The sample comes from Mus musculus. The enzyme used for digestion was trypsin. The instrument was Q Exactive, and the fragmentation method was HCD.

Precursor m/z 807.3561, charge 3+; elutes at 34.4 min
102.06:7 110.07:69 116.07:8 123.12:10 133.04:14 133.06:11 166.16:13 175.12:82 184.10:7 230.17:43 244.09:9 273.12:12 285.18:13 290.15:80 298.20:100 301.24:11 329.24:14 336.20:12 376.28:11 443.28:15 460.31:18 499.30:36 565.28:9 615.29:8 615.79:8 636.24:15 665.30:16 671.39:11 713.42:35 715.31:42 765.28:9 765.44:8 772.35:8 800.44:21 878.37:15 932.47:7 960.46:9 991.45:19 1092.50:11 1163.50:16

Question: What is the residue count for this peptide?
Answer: Number of residues: 17.

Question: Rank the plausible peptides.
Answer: [TMT6plex]-VNK[Succinyl]EC[Carbamidomethyl]C[Carbamidomethyl]HGDLLEC[Carbamidomethyl]ADDR
Match probability: 0.90
Other candidates: n/a

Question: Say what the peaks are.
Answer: 102.06: imm(E), 110.07: imm(H), 133.04: imm(C(cam)), 175.12: y1, 230.17: cleaved tag, 273.12: y2-NH3, 290.15: y2, 301.24: a1, 329.24: b1, 336.20: b3^2, 443.28: b2, 636.24: y5, 671.39: b3, 715.31: b9^2, 765.28: y6, 800.44: b4, 878.37: y7, 932.47: a5, 960.46: b5, 991.45: y8, 1163.50: y10

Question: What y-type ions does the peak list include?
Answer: y1, y2, y5, y6, y7, y8 and y10.

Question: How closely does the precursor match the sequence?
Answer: The calculated m/z comes out at 807.3541, for an error of +2.5 ppm.

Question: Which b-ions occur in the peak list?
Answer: b1, b2, b3, b4, b5 and b9.

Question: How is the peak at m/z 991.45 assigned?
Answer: The peak at m/z 991.45 comes from y8, that is, the last 8 residues (LLECADDR), charge 1+.